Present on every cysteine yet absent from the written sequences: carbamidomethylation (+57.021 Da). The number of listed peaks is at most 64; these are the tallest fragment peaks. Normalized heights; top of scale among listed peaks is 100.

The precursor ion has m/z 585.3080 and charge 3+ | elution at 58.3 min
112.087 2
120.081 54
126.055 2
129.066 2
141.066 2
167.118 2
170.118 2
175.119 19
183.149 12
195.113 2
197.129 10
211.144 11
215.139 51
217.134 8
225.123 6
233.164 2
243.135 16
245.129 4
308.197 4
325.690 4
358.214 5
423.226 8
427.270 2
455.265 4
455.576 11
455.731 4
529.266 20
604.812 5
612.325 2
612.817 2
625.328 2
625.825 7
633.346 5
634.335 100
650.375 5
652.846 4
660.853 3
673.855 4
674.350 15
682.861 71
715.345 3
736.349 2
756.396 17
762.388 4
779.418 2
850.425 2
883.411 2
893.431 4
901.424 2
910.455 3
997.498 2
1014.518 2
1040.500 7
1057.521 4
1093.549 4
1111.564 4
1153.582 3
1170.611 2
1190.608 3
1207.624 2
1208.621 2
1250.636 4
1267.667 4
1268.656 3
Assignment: ELFPPLFMEAFTRR
Estimated confidence: almost certain
Mods: none
Chemical formula: C83H124N20O20S
Precursor mass error: +0.0 ppm
Intensity explained: 87%
Bonds covered: 9 of 13
Observed mass: 1752.902 Da
Fragment matches:
Imm-R-NH3	112.087
Imm-F	120.081
internal PP-CO	167.118
y1	175.119
internal PL-CO	183.149
internal PP	195.113
internal PL	211.144
a2	215.139
internal FP-CO	217.134
b2-H2O	225.123
b2	243.135
internal FP	245.129
internal PPL	308.197
y5++	325.690
internal LFP	358.214
internal LFPP	455.265
y11+++	455.576
y7++	455.731
y8++	529.266
y10-H2O++	625.328
y10-NH3++	625.825
y5-NH3	633.346
y10++	634.335
y5	650.375
y11-H2O++	673.855
y11-NH3++	674.350
y11++	682.861
internal PPLFME	715.345
y12++	756.396
y6-NH3	762.388
y6	779.418
y7-NH3	893.431
y7	910.455
y8-NH3	1040.500
y8	1057.521
y9-NH3	1153.582
y9	1170.611
y10-NH3	1250.636
y10	1267.667

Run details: Conditions of this sample: run type: standard. The technique used to fragment the peptides was HCD. Source: synthetic peptides.